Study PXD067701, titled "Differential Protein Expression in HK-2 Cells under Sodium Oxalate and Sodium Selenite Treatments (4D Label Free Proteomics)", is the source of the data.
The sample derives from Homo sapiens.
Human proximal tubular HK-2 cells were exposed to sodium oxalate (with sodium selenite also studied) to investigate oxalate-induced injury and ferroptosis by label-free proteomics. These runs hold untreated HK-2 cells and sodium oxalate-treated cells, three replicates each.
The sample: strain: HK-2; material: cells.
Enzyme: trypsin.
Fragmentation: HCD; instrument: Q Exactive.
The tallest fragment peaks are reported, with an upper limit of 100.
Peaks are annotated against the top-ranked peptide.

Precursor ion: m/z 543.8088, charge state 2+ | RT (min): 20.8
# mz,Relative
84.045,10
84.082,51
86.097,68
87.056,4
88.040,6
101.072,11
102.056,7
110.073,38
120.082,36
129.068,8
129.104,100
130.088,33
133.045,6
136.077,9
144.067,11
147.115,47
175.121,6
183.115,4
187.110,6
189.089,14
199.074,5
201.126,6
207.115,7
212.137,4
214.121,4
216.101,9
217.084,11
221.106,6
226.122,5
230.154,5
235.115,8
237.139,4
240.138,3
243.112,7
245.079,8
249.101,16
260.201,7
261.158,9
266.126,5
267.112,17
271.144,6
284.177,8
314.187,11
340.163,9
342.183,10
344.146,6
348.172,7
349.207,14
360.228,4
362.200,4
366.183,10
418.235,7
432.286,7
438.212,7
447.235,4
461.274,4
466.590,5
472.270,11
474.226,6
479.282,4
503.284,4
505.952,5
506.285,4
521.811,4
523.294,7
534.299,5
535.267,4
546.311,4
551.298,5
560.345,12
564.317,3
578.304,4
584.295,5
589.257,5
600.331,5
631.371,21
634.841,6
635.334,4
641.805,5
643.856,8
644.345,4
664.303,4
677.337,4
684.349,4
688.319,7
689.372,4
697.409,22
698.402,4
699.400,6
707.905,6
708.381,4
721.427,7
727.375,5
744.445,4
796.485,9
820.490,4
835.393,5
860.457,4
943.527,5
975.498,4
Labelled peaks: 84.045 -> immonium E-H2O; 84.082 -> immonium K-NH3; 87.056 -> immonium N; 102.056 -> a1; 110.073 -> immonium H; 129.104 -> y1-H2O; 130.088 -> y1-NH3; 136.077 -> immonium Y; 147.115 -> y1; 249.101 -> b2-H2O; 261.158 -> y2; 267.112 -> b2; 348.172 -> b3-H2O; 360.228 -> y3; 366.183 -> b3; 447.235 -> b4-H2O; 479.282 -> y8(2+); 523.294 -> y4; 546.311 -> b5-H2O; 564.317 -> b5; 721.427 -> y6; 727.375 -> b6; 820.490 -> y7
Top candidate: EHVVVYVNK (very high)
Molecular formula: C50H79N13O14
Calculated mass: 1085.5869 Da
Error: +14.8 ppm
Bond coverage: 7 of 8
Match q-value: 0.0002
Protein match: Elongation factor Tu, mitochondrial (TUFM, P49411)
Organism: Homo sapiens
Measured neutral mass: 1085.603 Da
Peptide ends: one end was not made by the enzyme